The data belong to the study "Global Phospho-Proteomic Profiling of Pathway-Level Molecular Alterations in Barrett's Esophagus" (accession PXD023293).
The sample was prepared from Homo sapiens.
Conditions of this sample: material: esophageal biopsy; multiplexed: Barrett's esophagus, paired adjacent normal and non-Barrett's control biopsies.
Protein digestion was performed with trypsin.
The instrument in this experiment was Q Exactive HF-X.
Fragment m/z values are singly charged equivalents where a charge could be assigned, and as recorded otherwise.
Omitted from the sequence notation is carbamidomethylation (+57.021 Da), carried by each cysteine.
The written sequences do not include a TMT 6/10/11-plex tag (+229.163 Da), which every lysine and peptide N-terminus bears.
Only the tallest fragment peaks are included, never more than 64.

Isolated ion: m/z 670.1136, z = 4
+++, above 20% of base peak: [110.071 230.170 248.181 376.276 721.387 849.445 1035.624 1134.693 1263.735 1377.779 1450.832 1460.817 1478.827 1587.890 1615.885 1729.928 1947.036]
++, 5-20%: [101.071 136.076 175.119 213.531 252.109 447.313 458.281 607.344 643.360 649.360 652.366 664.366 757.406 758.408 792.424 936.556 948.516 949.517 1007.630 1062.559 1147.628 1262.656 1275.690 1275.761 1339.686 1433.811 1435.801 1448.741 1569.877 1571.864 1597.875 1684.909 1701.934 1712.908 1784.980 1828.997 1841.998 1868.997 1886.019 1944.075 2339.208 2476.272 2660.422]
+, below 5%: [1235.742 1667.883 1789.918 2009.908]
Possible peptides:
1. YKGEVVENTHNVGAGGCAK: 99%
PTMs: only the fixed ones
Chemical formula: C107[13C]12H192N29[15N]3O35S
Monoisotopic mass: 2676.4262 Da
Backbone bonds with an ion: 15 of 18
Protein match: Gastrokine-2 (GKN2, Q86XP6)
Taxon: Homo sapiens
Specificity: one end was not made by the enzyme
Annotation: 1729.928 is b11 | 1478.827 is b9 | 1377.779 is b8 | 110.071 is immonium H | 849.445 is y7 | 1263.735 is b7 | 1460.817 is b9-H2O | 721.387 is y5 | 1587.890 is a10 | 1134.693 is b6 | 230.170 is cleaved tag | 1035.624 is b5 | 1450.832 is a9 | 1615.885 is b10 | 376.276 is y1 | 936.556 is b4 | 447.313 is y2 | 792.424 is y6 | 664.366 is y4 | 1886.019 is b13 | 1828.997 is b12 | 1701.934 is a11 | 1712.908 is b11-NH3 | 1062.559 is y9 | 607.344 is y3 | 948.516 is y8 | 1597.875 is b10-H2O | 1007.630 is a5 | 252.109 is internal-HN | 1868.997 is b13-NH3 | 136.076 is immonium Y | 1235.742 is a7